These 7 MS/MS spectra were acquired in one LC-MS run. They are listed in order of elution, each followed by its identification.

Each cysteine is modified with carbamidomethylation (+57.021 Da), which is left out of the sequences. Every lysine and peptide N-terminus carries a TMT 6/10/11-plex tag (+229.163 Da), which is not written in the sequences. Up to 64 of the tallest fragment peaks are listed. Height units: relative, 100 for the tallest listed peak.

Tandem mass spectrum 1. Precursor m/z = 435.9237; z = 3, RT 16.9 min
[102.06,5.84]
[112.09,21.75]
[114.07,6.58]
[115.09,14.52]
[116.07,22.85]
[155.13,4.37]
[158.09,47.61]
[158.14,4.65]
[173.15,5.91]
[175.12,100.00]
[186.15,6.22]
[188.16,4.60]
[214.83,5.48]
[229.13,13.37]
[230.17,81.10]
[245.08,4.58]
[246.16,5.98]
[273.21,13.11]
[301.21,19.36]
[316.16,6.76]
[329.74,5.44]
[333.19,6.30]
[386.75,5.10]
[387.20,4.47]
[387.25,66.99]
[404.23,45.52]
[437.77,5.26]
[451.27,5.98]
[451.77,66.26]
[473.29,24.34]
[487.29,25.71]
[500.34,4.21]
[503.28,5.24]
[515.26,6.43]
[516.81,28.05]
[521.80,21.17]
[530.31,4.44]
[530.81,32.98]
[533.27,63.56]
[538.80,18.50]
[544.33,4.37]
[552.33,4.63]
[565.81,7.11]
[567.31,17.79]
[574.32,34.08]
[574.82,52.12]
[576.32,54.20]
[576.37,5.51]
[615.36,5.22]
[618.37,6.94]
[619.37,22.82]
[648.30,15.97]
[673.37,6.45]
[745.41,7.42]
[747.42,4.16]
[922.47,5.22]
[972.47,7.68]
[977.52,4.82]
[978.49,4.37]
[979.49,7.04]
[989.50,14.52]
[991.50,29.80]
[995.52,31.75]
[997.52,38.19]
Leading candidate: AKDEASAR
Match confidence: 99%
Competing matches: n/a
Calculated mass: 1304.7454 Da | Error: +3.0 ppm | Matched intensity: 58% | Bond coverage: 7 of 7 | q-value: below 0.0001 | Organism: Mus musculus
Fragment assignments:
immonium E: 102.06
immonium R-NH3: 112.09
y1-NH3: 158.09
y1: 175.12
y2-NH3: 229.13
whole tag: 230.17
internal-DE: 245.08
y2: 246.16
a1: 273.21
b1: 301.21
y3-NH3: 316.16
b2++: 329.74
y3: 333.19
y4-NH3: 387.20
b3++: 387.25
y4: 404.23
b4++: 451.77
internal-KD: 473.29
b5++: 487.29
y7++: 503.28
y5-H2O: 515.26
b6-H2O++: 521.80
b6++: 530.81
y5: 533.27
y6: 648.30
internal-KDEA: 673.37

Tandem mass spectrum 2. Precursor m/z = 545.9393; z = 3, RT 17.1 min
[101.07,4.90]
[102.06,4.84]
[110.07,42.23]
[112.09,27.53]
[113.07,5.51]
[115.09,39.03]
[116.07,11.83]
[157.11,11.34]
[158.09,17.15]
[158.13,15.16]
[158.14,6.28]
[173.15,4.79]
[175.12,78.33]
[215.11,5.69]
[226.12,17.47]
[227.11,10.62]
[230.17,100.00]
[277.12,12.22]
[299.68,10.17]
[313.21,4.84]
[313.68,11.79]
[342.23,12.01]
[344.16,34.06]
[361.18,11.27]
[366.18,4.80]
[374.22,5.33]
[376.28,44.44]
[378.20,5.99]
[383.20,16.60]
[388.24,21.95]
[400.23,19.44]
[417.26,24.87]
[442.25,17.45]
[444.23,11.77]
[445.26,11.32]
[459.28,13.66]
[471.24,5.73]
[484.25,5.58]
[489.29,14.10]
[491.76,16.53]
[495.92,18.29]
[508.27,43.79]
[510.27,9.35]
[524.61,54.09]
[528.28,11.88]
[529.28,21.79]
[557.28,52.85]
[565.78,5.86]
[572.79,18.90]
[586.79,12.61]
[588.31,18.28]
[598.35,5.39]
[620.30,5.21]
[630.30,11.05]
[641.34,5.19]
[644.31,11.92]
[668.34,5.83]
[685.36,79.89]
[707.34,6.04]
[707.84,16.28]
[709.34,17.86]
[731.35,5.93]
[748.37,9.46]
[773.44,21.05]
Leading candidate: M[Oxidation]EDSSRPSTPQR
Match confidence: 99%
Competing matches: n/a
Calculated mass: 1634.7885 Da | Error: +4.6 ppm | Matched intensity: 49% | Bond coverage: 7 of 11 | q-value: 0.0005 | Organism: Mus musculus
Fragment assignments:
immonium Q: 101.07
immonium E: 102.06
immonium R-NH3: 112.09
y1-H2O: 157.11
y1-NH3: 158.09
y1: 175.12
whole tag: 230.17
y3-NH3: 383.20
y3: 400.23
b2-CH4SO: 442.25
y4-NH3: 484.25
y9++: 508.27
p-CH4SO+++: 524.61
b3-CH4SO: 557.28
y10++: 565.78
y5: 588.31
y11++: 630.30
b4-CH4SO: 644.31
y6-NH3: 668.34
y6: 685.36
b11++: 731.35

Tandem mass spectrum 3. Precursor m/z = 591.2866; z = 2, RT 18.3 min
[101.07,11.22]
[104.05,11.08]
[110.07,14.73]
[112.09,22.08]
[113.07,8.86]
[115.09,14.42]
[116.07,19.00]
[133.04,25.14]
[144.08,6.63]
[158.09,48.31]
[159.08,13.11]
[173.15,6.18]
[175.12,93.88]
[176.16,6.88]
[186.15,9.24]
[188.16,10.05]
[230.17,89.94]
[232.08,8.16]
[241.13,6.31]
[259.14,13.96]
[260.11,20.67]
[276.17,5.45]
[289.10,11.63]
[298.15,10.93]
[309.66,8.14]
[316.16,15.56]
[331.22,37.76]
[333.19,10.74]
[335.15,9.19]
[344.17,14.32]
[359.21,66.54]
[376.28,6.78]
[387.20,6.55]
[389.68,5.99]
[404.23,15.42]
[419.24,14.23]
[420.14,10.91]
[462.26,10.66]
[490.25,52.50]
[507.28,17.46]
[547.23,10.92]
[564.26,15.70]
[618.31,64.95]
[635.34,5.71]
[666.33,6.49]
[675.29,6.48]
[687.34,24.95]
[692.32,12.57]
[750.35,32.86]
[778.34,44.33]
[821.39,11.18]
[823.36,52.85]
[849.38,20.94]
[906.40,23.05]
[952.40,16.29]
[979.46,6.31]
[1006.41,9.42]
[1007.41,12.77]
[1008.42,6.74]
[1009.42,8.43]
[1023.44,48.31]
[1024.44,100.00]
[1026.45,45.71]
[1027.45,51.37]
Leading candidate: EMQCAGTR
Match confidence: 99%
Competing matches: n/a
Calculated mass: 1180.5532 Da | Error: +4.6 ppm | Matched intensity: 63% | Bond coverage: 7 of 7 | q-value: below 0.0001 | Organism: Mus musculus
Fragment assignments:
immonium Q: 101.07
immonium M: 104.05
immonium R-NH3: 112.09
immonium C(cam): 133.04
y1-NH3: 158.09
internal-GT: 159.08
y1: 175.12
whole tag: 230.17
internal-CA: 232.08
y2-NH3: 259.14
internal-MQ: 260.11
y2: 276.17
internal-QC: 289.10
y3-NH3: 316.16
a1: 331.22
y3: 333.19
b1: 359.21
y4-NH3: 387.20
y4: 404.23
internal-MQC: 420.14
a2: 462.26
b2: 490.25
y5-NH3: 547.23
y5: 564.26
b3: 618.31
y6-NH3: 675.29
y6: 692.32
a4: 750.35
b4: 778.34
a5: 821.39
y7: 823.36
b5: 849.38
b6: 906.40

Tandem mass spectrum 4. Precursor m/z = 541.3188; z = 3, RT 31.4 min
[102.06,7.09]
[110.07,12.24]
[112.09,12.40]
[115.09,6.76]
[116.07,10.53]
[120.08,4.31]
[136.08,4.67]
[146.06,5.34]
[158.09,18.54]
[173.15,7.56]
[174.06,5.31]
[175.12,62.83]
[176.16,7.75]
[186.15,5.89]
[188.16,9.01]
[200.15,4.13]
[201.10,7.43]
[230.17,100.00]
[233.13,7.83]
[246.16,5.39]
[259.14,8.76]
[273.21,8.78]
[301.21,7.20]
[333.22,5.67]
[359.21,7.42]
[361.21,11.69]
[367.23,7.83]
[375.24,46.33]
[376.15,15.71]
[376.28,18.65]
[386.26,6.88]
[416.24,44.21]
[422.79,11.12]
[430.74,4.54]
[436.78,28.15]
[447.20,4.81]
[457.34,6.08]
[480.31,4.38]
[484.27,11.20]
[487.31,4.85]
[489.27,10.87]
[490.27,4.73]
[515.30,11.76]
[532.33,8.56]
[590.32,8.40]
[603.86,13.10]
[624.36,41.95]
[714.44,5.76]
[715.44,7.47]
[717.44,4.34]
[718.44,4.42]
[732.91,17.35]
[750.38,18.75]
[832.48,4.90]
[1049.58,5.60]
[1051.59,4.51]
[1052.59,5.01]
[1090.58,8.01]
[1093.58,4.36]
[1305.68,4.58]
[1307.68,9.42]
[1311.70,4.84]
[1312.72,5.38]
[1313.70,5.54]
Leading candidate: ADVKPYDVTR
Match confidence: 99%
Competing matches: n/a
Calculated mass: 1620.9241 Da | Error: +6.4 ppm | Matched intensity: 58% | Bond coverage: 7 of 9 | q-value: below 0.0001 | Organism: Mus musculus
Fragment assignments:
immonium R-NH3: 112.09
immonium Y: 136.08
y1-NH3: 158.09
y1: 175.12
whole tag: 230.17
y2-NH3: 259.14
a1: 273.21
b1: 301.21
y3: 375.24
internal-PYD: 376.15
b2: 416.24
b4++: 436.78
internal-VK: 457.34
a3: 487.31
y4: 490.27
b3: 515.30
y8++: 603.86
b7++: 624.36
y6: 750.38

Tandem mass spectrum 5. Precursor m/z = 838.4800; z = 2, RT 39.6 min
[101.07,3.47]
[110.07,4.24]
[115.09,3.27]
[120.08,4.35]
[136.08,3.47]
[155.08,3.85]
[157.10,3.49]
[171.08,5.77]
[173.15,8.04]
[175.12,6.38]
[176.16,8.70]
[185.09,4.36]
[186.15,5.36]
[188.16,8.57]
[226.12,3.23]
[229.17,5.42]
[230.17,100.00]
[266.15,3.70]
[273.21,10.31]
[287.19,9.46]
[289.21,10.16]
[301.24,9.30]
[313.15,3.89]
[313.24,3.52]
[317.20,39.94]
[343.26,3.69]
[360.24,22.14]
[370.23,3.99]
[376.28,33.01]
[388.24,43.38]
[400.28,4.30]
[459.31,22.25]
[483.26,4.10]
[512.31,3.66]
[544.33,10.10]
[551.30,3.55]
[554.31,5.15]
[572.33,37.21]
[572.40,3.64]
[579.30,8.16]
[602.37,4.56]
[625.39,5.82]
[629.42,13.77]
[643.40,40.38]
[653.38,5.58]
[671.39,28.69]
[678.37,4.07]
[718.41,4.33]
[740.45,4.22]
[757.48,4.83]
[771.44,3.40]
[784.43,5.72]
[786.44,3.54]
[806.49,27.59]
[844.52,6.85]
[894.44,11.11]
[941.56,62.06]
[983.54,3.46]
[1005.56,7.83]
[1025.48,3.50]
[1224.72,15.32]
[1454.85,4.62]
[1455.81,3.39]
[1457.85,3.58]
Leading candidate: SAPSVPSQGLM[Oxidation]K
Match confidence: 99%
Competing matches: n/a
Calculated mass: 1674.9380 Da | Error: +4.4 ppm | Matched intensity: 70% | Bond coverage: 6 of 11 | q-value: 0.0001 | Organism: Mus musculus
Fragment assignments:
immonium Q: 101.07
whole tag: 230.17
a1: 289.21
internal-PSQ: 313.15
b1: 317.20
a2: 360.24
b2-H2O: 370.23
y1: 376.28
b2: 388.24
y2-CH4SO: 459.31
internal-PSQGL: 483.26
a4: 544.33
b4-H2O: 554.31
b4: 572.33
y3-CH4SO: 572.40
y4-CH4SO: 629.42
a5: 643.40
b5-H2O: 653.38
b5: 671.39
y5-CH4SO: 757.48
y6-CH4SO: 844.52
y7-CH4SO: 941.56
b8: 983.54
y7: 1005.56
y10-CH4SO: 1224.72

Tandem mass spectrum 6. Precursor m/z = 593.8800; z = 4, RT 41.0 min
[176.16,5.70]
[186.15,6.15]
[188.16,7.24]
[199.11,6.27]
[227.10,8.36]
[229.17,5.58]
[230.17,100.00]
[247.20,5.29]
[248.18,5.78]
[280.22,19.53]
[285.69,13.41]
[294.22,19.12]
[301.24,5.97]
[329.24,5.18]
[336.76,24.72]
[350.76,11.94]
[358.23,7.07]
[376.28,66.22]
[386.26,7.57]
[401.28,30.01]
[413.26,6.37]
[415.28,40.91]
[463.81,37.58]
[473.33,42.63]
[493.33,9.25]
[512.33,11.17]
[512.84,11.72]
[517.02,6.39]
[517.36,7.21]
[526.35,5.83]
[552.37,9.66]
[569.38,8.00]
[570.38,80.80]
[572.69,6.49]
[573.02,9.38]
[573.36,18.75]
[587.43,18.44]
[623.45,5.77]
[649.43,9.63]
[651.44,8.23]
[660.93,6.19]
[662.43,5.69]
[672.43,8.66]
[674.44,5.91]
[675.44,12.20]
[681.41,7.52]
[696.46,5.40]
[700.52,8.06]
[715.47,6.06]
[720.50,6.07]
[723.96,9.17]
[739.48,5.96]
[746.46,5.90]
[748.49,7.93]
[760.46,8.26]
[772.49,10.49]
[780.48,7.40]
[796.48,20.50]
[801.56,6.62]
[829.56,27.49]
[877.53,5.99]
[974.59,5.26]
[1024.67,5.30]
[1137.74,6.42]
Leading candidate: KIEPPPKVPEPPK
Match confidence: 90%
Competing matches: n/a
Calculated mass: 2371.5014 Da | Error: -4.4 ppm | Matched intensity: 69% | Bond coverage: 10 of 12 | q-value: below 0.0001 | Organism: Mus musculus
Fragment assignments:
internal-EP-CO: 199.11
internal-EP: 227.10
whole tag: 230.17
y3++: 285.69
b1++: 294.22
b2++: 350.76
y1: 376.28
b3++: 415.28
b4++: 463.81
y2: 473.33
b7+++: 493.33
b5++: 512.33
b5++ isotope: 512.84
b8+++: 526.35
y3-H2O: 552.37
y3: 570.38
b1: 587.43
internal-PPPK: 649.43
internal-PPKV: 651.44
y8++: 675.44
y4-H2O: 681.41
b2: 700.52
y9++: 723.96
b7++: 739.48
internal-PPPKV: 748.49
y10++: 772.49
y5: 796.48
a3: 801.56
b3: 829.56
y6-H2O: 877.53

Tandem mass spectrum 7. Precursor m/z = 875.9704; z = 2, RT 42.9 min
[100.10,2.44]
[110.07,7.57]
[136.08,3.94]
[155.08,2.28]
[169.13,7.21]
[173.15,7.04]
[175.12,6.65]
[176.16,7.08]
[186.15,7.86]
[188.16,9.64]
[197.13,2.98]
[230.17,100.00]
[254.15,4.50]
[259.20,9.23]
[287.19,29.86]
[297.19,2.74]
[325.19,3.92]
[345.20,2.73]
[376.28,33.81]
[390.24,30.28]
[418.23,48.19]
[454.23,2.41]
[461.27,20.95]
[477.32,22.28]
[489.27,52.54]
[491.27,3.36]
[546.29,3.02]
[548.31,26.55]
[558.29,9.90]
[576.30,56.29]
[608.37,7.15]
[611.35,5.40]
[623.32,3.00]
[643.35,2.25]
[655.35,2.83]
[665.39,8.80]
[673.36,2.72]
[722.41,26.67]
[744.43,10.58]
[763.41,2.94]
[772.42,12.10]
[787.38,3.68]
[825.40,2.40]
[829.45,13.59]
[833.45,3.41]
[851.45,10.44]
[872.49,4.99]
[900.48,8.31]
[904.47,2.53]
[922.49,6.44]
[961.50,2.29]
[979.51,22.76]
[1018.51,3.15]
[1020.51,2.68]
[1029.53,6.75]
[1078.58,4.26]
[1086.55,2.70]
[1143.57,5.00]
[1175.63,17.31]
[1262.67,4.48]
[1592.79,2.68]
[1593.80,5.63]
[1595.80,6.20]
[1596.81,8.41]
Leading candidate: GMASPVGAEGGMTK
Match confidence: 99%
Competing matches: n/a
Calculated mass: 1749.9159 Da | Error: +5.9 ppm | Matched intensity: 85% | Bond coverage: 13 of 13 | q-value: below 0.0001 | Organism: Mus musculus
Fragment assignments:
internal-PV-CO: 169.13
internal-PV: 197.13
whole tag: 230.17
internal-PVG: 254.15
a1: 259.20
b1: 287.19
internal-PVGA: 325.19
y1: 376.28
a2: 390.24
b2: 418.23
internal-PVGAE: 454.23
a3: 461.27
y2: 477.32
b3: 489.27
a4: 548.31
b4-H2O: 558.29
b4: 576.30
y3: 608.37
b5-H2O: 655.35
y4: 665.39
b5: 673.36
y5: 722.41
a6: 744.43
b6: 772.42
b7: 829.45
y6-H2O: 833.45
y6: 851.45
a8: 872.49
b8: 900.48
y7: 922.49
y8-H2O: 961.50
y8: 979.51
b9: 1029.53
y9: 1078.58
b10: 1086.55
b11: 1143.57
y10: 1175.63
y11: 1262.67

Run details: The sample material stems from Mus musculus. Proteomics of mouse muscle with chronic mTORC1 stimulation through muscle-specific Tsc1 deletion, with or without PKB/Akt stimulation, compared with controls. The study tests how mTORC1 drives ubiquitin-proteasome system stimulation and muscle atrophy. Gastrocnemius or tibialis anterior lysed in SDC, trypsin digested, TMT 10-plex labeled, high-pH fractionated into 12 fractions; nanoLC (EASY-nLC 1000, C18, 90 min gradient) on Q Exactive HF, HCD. Conditions of this sample: material: skeletal muscle. The proteins were cleaved with trypsin. What were the spectra measured on? Q Exactive HF.